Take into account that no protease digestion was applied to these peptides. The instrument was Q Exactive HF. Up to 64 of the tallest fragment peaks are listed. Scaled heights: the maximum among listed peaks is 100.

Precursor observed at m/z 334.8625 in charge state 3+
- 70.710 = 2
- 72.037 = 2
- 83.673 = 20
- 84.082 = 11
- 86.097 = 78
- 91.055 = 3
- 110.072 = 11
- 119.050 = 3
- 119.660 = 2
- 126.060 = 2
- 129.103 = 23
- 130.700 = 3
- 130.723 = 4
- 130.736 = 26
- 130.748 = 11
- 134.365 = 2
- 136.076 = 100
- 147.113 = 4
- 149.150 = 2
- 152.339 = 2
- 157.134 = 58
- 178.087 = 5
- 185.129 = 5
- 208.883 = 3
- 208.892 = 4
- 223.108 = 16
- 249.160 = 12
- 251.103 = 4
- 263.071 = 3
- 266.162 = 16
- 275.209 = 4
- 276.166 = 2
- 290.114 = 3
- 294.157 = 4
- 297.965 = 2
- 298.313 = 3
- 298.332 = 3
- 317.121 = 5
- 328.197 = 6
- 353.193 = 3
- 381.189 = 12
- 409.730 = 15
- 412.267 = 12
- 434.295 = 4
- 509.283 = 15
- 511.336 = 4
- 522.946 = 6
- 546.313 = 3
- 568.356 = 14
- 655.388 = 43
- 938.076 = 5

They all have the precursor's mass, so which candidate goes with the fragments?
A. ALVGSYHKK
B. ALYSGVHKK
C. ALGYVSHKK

B, that is, ALYSGVHKK.

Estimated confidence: 99%
Peak labels: 84.082 -> imm K-NH3, 86.097 -> imm L/I, 110.072 -> imm H, 129.103 -> y1-H2O, 136.076 -> imm Y, 147.113 -> y1, 157.134 -> a2, 185.129 -> b2, 223.108 -> internal YS-CO, 251.103 -> internal YS, 266.162 -> internal HK, 275.209 -> y2, 276.166 -> y5-NH3^2+, 294.157 -> internal GVH, 328.197 -> y6^2+, 381.189 -> internal SGVH, 409.730 -> y7^2+, 412.267 -> y3, 511.336 -> y4, 568.356 -> y5, 655.388 -> y6